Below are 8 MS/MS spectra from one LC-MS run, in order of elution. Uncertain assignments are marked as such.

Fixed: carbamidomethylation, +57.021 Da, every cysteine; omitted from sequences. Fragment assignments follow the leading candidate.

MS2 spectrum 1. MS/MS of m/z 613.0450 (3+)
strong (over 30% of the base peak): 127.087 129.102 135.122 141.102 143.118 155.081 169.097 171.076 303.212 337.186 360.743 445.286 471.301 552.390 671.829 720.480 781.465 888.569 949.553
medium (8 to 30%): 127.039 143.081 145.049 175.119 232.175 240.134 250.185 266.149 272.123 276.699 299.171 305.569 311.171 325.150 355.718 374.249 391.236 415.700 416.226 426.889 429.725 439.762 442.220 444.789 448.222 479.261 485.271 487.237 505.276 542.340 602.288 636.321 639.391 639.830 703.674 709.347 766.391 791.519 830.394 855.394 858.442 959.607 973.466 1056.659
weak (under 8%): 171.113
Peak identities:
y1-H2O	135.122
b2	232.175
int. PAA	240.134
y2	250.185
int. PAP	266.149
y5 2+	276.699
b3	303.212
int. PAAA	311.171
int. APAP	337.186
b8 2+	355.718
y7 2+	360.743
b4	374.249
b9 2+	391.236
b10 2+	439.762
y9 2+	444.789
b5	445.286
int. PAPAK(+6)	471.301
int. PAAAPA	479.261
int. PAPAPA	505.276
b6	542.340
y5	552.390
y7	720.480
b9	781.465
y8	791.519
y9	888.569
b11	949.553
y10	959.607
y11	1056.659
Rank 1: K(+6)PAAAPAPAPAPAPAPAK(+6)PK(+6)
Posterior probability: 99%
Chemical formula: C67[13C]18H139N23O21
Bonds covered: 13 of 19
Neutral mass: 1836.113 Da

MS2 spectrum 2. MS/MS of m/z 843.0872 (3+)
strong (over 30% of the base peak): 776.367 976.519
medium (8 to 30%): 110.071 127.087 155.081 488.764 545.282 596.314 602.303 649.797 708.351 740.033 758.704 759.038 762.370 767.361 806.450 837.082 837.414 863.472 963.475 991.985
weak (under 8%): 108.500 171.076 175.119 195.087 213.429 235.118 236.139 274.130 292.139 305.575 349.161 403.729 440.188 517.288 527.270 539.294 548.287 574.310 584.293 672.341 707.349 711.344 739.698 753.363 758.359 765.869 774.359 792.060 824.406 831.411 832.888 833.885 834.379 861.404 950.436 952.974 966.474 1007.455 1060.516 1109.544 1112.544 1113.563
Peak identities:
Imm-H	110.071
a2	127.087
b2	155.081
int. P(ox)G	171.076
y1	175.119
int. HG	195.087
int. PH	235.118
b3-H2O	236.139
int. GPH	292.139
int. GPHG	349.161
y8 2+	403.729
y10 2+	488.764
a6	517.288
b6-H2O	527.270
y5	539.294
b6	545.282
a7	574.310
b7-H2O	584.293
y6	596.314
b7	602.303
y15 2+	708.351
y24 3+	758.704
y24 3+ 13C	759.038
y16 2+	765.869
b17-H2O 2+	767.361
b17 2+	776.367
y8	806.450
b18 2+	832.888
parent-H2O 3+	837.082
parent-NH3 3+	837.414
b19 2+	861.404
y9	863.472
y20 2+	963.475
b21 2+	966.474
y10	976.519
y21 2+	991.985
y22 2+	1060.516
b12	1112.544
Rank 1: GPVGPHGPP(ox)GKDGTSGHP(ox)GPIGPP(ox)GPR
Posterior probability: 65%
Neutral mass: 2526.240 Da

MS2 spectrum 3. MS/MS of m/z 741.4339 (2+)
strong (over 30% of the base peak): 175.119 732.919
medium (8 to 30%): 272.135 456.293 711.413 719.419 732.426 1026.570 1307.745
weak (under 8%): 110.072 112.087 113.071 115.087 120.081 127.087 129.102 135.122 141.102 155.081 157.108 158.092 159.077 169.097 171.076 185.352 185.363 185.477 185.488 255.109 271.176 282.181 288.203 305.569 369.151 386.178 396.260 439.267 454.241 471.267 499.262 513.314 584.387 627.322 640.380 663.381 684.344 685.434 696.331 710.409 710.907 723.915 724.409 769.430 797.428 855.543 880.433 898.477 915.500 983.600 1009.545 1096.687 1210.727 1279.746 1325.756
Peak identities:
Imm-R-NH3	112.087
int. PA-CO	141.102
y1-H2O	157.108
y1-NH3	158.092
int. PA	169.097
y1	175.119
b2-NH3	255.109
y2-NH3	271.176
b2	272.135
int. PAI	282.181
y2	288.203
b3-NH3	369.151
b3	386.178
y4-NH3	439.267
y4	456.293
a4	471.267
b4	499.262
y5	584.387
b5	627.322
y12 2+	663.381
b6	684.344
y6	685.434
parent-H2O 2+	732.426
parent-NH3 2+	732.919
a7	769.430
b7	797.428
y8	855.543
b8	898.477
y9	983.600
b9-NH3	1009.545
b9	1026.570
y10	1096.687
y11	1210.727
a12	1279.746
b12	1307.745
y12	1325.756
Rank 1: RDNIQGITKPAIR
Posterior probability: 99%
Chemical formula: C63H112N22O19
Bonds covered: 11 of 12
Neutral mass: 1480.853 Da
Peptide ends: one end was not made by the enzyme

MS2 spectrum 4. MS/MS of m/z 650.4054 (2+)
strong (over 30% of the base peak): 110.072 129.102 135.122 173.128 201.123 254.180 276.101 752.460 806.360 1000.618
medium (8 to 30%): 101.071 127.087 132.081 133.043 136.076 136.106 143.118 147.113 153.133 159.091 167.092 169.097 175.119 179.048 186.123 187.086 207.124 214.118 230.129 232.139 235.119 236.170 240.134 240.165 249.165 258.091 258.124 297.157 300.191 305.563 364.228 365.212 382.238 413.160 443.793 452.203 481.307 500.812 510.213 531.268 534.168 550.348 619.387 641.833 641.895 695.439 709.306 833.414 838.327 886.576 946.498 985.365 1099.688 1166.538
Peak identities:
Imm-Q	101.071
y1-H2O	135.122
y1-NH3	136.106
y1	153.133
a2	173.128
int. VN-CO	186.123
b2	201.123
int. VN	214.118
y2-H2O	236.170
int. NK(+6)	249.165
y2	254.180
b3	300.191
y3-H2O	364.228
y3-NH3	365.212
y3	382.238
y8 2+	443.793
y4	481.307
y9 2+	500.812
y10 2+	550.348
parent-NH3 2+	641.895
y6	695.439
y7	752.460
y8	886.576
y9	1000.618
y10	1099.688
Rank 1: SLVNK(+6)GTLVQTK(+6)
Posterior probability: 99%
Chemical formula: C44[13C]12H102N16O18
Bonds covered: 9 of 11
Neutral mass: 1298.796 Da

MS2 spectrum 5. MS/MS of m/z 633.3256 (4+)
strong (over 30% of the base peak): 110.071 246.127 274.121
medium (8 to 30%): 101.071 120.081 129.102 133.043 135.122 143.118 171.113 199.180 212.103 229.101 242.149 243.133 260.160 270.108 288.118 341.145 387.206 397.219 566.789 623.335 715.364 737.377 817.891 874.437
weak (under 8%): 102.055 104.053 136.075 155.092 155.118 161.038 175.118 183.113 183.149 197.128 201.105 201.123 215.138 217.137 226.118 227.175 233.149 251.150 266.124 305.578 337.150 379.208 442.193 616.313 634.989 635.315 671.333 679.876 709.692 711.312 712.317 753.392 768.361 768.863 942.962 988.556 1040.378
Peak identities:
Imm-Q	101.071
Imm-E	102.055
Imm-M	104.053
Imm-H	110.071
a1	133.043
int. II-CO	199.180
int. PN	212.103
int. PGA	226.118
int. II	227.175
y2-H2O	242.149
y2-NH3	243.133
a2	246.127
int. LH	251.150
y2	260.160
int. HQ	266.124
b2	274.121
int. PNE	341.145
y3-H2O	379.208
b3	387.206
y3	397.219
int. PNET	442.193
y10-NH3 2+	616.313
int. PNETKT	671.333
y19 3+	715.364
y13 2+	737.377
y8	988.556
Rank 1: CIIPNETKTPGAMEHELVLHQL
Posterior probability: 45%
Also possible: CLIPNETKTPGAMEHELVLHQL (prob. 45%)
Neutral mass: 2529.273 Da

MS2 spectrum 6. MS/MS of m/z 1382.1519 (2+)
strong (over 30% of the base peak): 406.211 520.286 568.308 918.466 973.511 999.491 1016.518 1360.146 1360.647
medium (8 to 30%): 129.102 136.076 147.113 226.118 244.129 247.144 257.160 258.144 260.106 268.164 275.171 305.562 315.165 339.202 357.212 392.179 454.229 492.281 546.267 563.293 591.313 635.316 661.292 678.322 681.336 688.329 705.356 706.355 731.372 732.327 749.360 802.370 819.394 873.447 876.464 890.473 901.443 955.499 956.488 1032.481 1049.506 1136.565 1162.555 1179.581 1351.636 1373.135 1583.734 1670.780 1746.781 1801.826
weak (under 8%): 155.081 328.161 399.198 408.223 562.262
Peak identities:
y1-H2O	129.102
Imm-Y	136.076
y1	147.113
int. PG	155.081
b2-H2O	226.118
b2	244.129
y2-H2O	258.144
int. PGI	268.164
int. NNV	328.161
b3-H2O	339.202
b3	357.212
int. DLY	392.179
int. ANNV	399.198
int. PGIAD	454.229
y4-NH3	546.267
y4	563.293
b5	591.313
y5-NH3	661.292
y5	678.322
b6-NH3	688.329
b6	705.356
b6 13C	706.355
y6-NH3	732.327
y6	749.360
b7-NH3	802.370
b7	819.394
a8	890.473
b8-NH3	901.443
b8	918.466
y9-NH3	999.491
y9	1016.518
b9-NH3	1032.481
b9	1049.506
y10-NH3	1162.555
y10	1179.581
b13	1351.636
parent-NH3 2+	1373.135
b16	1746.781
Rank 1: KDLYANNVMSGGTTMYPGIADRMQ(deam)K selected as M+1
Posterior probability: 90%
Chemical formula: C117H188N32O39S3
Bonds covered: 14 of 24
Neutral mass: 2762.289 Da (M+1 peak)

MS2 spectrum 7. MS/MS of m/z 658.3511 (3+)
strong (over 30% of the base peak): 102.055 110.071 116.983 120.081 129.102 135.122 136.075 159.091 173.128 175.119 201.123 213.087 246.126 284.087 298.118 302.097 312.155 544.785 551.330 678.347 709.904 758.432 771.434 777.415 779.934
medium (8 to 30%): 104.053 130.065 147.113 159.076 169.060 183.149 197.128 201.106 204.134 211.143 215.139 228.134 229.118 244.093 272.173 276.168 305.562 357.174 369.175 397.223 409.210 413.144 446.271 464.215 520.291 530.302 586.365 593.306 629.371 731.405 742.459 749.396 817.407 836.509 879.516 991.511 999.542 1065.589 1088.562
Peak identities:
a1	102.055
Imm-H	110.071
a2	159.076
Imm-W	159.091
b2-H2O	169.060
y1	175.119
y2	272.173
b3-H2O	284.087
b3	302.097
int. PLW	397.223
y4	530.302
y5	629.371
y11 2+	731.405
y6	742.459
y12-NH3 2+	771.434
y12 2+	779.934
int. PPLWWH	817.407
y7	879.516
y8	1065.589
Rank 1: EGDLPPLWWHIVTR(cit)PR
Posterior probability: 90%
Chemical formula: C93H137N25O23
Bonds covered: 10 of 15
Neutral mass: 1972.031 Da

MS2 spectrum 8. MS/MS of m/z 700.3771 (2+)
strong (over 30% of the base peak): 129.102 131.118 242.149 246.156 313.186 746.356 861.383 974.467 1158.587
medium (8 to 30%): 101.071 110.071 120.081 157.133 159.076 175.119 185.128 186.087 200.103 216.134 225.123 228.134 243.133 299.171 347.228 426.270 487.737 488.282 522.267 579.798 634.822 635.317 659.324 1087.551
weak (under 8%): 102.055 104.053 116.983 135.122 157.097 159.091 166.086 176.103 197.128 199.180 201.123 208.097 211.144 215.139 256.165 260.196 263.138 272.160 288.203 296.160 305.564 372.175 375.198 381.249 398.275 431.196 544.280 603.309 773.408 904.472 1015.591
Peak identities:
Imm-Q	101.071
Imm-E	102.055
Imm-H	110.071
Imm-F	120.081
int. AL-CO	157.133
y1	175.119
int. AL	185.128
int. QA	200.103
b2-NH3	225.123
b2	242.149
y2	246.156
b3-NH3	296.160
b3	313.186
y3	375.198
a4	398.275
b4	426.270
y7 2+	431.196
y8 2+	487.737
y4	522.267
y9 2+	544.280
y10 2+	579.798
y11-H2O 2+	634.822
y11-NH3 2+	635.317
y5	659.324
y6	746.356
y7	861.383
y8	974.467
y9	1087.551
y10	1158.587
Rank 1: LQALIDSHFEAR
Posterior probability: 90%
Chemical formula: C62H98N18O19
Bonds covered: 10 of 11
Neutral mass: 1398.740 Da
Peptide ends: one end was not made by the enzyme

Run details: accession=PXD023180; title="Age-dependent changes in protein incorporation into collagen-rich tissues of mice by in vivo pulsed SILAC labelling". The material is from Mus musculus. Male mice were fed a heavy-lysine SILAC diet for 3-week pulses at different ages (weaning to 7 weeks, with or without a 3-week light chase; 12–15 weeks; 42–45 weeks). The study measured new protein incorporation into cartilage, bone, skin and plasma to follow proteome turnover during skeletal growth and ageing. Experimental condition: treatment: pulsed SILAC heavy lysine diet. Cleaved with trypsin. The experiment used HCD for fragmentation.